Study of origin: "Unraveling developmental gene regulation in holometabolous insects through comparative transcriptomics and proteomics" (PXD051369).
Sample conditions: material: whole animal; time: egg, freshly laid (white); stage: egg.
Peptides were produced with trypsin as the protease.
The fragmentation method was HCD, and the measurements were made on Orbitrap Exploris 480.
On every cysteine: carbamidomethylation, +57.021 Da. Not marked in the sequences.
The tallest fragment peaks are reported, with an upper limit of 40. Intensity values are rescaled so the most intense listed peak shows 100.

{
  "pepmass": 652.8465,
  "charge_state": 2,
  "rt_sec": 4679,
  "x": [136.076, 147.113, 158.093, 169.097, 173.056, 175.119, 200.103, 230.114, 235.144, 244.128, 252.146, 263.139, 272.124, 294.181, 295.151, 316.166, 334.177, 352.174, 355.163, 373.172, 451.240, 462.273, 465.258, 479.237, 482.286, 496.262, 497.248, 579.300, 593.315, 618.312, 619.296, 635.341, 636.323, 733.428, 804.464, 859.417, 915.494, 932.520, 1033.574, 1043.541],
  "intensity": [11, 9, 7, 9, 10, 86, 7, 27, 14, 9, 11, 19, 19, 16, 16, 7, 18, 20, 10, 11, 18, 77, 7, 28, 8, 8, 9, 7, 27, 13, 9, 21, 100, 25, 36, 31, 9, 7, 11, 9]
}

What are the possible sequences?
1. DGVTQAGTLPAFK	99%

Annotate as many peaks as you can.
- 147.113: y1
- 294.181: y2
- 462.273: y4
- 733.428: y7
- 804.464: y8
- 932.520: y9
- 1033.574: y10
- 173.056: b2
- 272.124: b3
- 373.172: b4
- 915.494: y9-NH3
- 355.163: b4-H2O
- 244.128: a3
- 230.114: AGT internal
- 316.166: PAF internal

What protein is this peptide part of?
Vitellogenin (VG, Q27309), residues 503 to 515; number of other genes with the same peptide: 1.

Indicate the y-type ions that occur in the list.
y1, y2, y4, y7, y8, y9 and y10.

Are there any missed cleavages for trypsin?
None.